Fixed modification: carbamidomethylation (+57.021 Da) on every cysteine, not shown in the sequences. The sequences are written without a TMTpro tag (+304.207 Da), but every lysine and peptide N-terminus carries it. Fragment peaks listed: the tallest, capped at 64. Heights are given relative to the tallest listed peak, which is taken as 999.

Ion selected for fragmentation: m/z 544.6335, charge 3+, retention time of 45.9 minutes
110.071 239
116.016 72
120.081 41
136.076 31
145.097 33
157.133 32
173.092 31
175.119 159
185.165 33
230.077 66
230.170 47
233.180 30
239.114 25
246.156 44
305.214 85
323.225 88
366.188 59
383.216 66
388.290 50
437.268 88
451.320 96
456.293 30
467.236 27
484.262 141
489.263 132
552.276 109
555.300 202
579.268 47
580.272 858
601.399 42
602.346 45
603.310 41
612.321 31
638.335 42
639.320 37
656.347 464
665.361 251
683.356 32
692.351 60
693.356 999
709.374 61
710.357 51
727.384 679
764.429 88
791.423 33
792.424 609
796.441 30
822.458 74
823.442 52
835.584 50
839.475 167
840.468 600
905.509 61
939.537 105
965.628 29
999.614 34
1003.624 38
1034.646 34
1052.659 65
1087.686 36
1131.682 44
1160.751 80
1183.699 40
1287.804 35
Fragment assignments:
| m/z | ion |
|---|---|
| 175.12 | y1 |
| 246.16 | y2 |
| 383.22 | y3 |
| 484.26 | y4 |
| 555.30 | y5 |
| 656.35 | y6 |
| 727.38 | y7 |
| 840.47 | y8 |
| 939.54 | y9 |
| 580.27 | b2 |
| 693.36 | b3 |
| 792.42 | b4 |
| 905.51 | b5 |
| 366.19 | y3-17 |
| 467.24 | y4-17 |
| 638.34 | y6-18 |
| 639.32 | y6-17 |
| 709.37 | y7-18 |
| 710.36 | y7-17 |
| 822.46 | y8-18 |
| 823.44 | y8-17 |
| 552.28 | a2 |
| 665.36 | a3 |
| 764.43 | a4 |
| 145.10 | internal AT-28 |
| 173.09 | internal AT |
| 239.11 | internal TH |
| 110.07 | immonium H |
| 305.21 | whole tag |
Best match: DCLVLATATHAR, very strong, 99%
Mods: only the fixed ones
Calculated monoisotopic mass: 1630.8786 Da
Error: +0.1 ppm
Intensity explained: 77%
Cleavages seen: 10 of 11
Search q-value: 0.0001
Source protein: Gem-associated protein 5 (Gemin5, D3ZGD0)
Location: 864-875
Taxon: Rattus norvegicus
Measured neutral mass: 1630.879 Da
Order not fixed by the main ion series: D1-C2

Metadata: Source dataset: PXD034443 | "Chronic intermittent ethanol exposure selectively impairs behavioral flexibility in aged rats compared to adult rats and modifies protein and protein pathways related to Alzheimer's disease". The sample originates from Rattus norvegicus. Experimental condition: material: hippocampus; time: aged (70 weeks old at start); tmt mix: ethanol gavage and water gavage rats; fraction: 3. Proteins were cut into peptides with trypsin. The instrument was Q Exactive HF.